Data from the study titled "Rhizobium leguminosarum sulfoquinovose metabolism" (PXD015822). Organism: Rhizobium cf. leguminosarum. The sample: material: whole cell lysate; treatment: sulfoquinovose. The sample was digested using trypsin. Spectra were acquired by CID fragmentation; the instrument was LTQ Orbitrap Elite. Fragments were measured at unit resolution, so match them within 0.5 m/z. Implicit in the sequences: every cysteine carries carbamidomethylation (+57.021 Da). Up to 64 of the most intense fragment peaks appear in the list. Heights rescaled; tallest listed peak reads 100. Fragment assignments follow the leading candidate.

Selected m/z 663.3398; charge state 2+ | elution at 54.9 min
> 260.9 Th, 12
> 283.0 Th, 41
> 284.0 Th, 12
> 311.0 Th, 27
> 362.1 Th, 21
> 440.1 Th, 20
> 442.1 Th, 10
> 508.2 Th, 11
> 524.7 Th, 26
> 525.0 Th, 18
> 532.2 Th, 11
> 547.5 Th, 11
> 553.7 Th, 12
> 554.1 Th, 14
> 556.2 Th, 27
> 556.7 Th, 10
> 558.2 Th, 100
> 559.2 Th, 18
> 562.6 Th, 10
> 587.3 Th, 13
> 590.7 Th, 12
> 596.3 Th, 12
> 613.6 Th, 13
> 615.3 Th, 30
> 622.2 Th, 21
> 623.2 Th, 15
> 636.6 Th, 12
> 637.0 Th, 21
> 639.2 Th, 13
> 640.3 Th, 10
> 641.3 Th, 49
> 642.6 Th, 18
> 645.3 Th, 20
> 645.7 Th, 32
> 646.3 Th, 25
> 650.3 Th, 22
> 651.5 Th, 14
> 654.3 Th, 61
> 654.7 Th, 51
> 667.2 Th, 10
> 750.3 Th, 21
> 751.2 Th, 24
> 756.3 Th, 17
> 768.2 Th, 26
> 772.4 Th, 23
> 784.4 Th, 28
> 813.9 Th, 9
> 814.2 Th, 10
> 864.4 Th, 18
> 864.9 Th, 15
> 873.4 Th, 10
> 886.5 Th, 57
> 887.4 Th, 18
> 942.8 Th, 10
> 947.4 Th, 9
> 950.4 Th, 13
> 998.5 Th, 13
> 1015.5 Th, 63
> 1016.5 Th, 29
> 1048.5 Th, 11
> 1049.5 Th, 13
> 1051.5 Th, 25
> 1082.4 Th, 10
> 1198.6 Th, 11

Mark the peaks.
558.2 (y6); 1015.5 (y10); 654.3 (precursor-H2O^2+); 886.5 (y9); 283.0 (a2); 1016.5 (y10 iso1); 311.0 (b2); 768.2 (b6); 751.2 (b6-NH3); 772.4 (y8); 750.3 (b6-H2O); 362.1 (y4); 440.1 (b3); 887.4 (y9 iso1); 559.2 (y6 iso1); 554.1 (b4); 639.2 (a5); 260.9 (y3); 508.2 (y10^2+); 1048.5 (b9-NH3); 667.2 (b5); 947.4 (b8-NH3)

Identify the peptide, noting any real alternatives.
YFENLTPVTGGK, 99%

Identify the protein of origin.
Aldehyde dehydrogenase (adh, A0ACD5F2G1, Rhizobium leguminosarum), residues 31 to 42 (other genes whose proteins hold it: 19).

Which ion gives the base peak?
m/z: 558.2 | Ion: y6 | Description: the last 6 residues (PVTGGK), charge 1+

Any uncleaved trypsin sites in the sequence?
None were missed.

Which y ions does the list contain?
y3, y4, y6, y8, y9 and y10.